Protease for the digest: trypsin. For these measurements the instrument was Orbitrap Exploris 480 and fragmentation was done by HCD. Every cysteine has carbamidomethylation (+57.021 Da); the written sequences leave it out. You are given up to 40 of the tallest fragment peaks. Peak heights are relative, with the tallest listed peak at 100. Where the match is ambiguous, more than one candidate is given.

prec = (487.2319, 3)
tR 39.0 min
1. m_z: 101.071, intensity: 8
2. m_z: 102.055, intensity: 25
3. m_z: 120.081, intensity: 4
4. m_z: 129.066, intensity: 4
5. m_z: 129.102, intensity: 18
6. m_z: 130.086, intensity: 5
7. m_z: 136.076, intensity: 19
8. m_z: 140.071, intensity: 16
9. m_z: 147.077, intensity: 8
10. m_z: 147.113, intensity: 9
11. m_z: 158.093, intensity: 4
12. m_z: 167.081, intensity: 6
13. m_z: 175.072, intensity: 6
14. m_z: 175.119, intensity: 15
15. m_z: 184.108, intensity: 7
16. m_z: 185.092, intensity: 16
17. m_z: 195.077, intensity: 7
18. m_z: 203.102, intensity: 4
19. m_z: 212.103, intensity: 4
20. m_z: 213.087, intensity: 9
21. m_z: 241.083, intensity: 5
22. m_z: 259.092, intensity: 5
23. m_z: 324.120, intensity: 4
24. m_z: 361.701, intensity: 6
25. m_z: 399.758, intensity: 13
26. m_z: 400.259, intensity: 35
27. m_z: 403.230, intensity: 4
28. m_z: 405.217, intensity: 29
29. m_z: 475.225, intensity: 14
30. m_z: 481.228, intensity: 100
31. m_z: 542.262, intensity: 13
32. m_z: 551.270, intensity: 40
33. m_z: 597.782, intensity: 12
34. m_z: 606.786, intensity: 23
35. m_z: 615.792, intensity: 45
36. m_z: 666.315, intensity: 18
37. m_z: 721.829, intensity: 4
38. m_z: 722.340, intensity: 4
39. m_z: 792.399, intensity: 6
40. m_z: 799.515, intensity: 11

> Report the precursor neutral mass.
1458.674 Da [(m/z − 1.00728) × 3].

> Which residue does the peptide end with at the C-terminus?
The residue is arginine (R).

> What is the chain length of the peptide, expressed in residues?
Peptide length = 11 residues.

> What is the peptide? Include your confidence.
QTEEYSYRVER [0.99]

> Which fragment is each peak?
101.07: a1, 102.06: immonium E, 136.08: immonium Y, 158.09: y1-NH3, 175.12: y1, 212.10: b2-H2O, 213.09: b2-NH3, 241.08: internal EE-H2O, 259.09: internal EE, 361.70: y5 2+, 403.23: y3, 405.22: y6 2+, 481.23: p-H2O 3+, 542.26: y8-H2O 2+, 551.27: y8 2+, 606.79: y9-H2O 2+, 615.79: y9 2+, 666.32: y10 2+, 792.40: y6-NH3

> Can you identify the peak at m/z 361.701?
The peak at m/z 361.701 is assigned to y5 2+, which represents the last 5 residues (YRVER), charge 2+.

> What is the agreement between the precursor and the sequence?
Compared with the calculated m/z (487.2319), the error amounts to 0.0 ppm.

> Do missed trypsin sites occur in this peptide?
After R8; 1 in total.

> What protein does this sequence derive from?
Glycine zipper family protein (HMPREF2531_04188, A0A139KWR7, Bacteroides intestinalis), residues 100 to 110 (not unique: other genes encoding it, 7).